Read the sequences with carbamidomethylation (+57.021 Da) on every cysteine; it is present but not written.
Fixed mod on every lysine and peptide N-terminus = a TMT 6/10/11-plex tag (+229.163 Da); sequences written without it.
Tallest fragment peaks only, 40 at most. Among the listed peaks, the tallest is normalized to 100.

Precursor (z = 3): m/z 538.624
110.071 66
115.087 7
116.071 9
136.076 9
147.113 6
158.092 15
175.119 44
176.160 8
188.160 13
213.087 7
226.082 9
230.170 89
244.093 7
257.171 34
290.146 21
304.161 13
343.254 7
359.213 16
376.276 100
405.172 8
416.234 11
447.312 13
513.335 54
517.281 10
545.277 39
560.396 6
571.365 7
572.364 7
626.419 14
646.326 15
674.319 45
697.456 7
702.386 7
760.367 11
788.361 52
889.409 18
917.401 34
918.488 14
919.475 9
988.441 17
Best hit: EGEENEALHK (confidence 0.99)
Matched intensity: 74%
Backbone bonds with an ion: 9 of 9
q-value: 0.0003
Explained peaks: 110.071 [H immonium] | 226.082 [int(EN-H2O)] | 230.170 [whole tag] | 244.093 [int(EN)] | 257.171 [y(2)^2] | 359.213 [b(1)] | 376.276 [y(1)] | 416.234 [b(2)] | 513.335 [y(2)] | 517.281 [a(3)] | 545.277 [b(3)] | 626.419 [y(3)] | 646.326 [a(4)] | 674.319 [b(4)] | 697.456 [y(4)] | 760.367 [a(5)] | 788.361 [b(5)] | 889.409 [a(6)] | 917.401 [b(6)] | 988.441 [b(7)]

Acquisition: The origin of the sample is Homo sapiens. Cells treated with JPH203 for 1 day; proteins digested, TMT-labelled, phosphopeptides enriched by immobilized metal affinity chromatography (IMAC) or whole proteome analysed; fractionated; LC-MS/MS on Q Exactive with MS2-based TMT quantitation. Proteins were proteolysed with trypsin. Acquisition instrument: Q Exactive.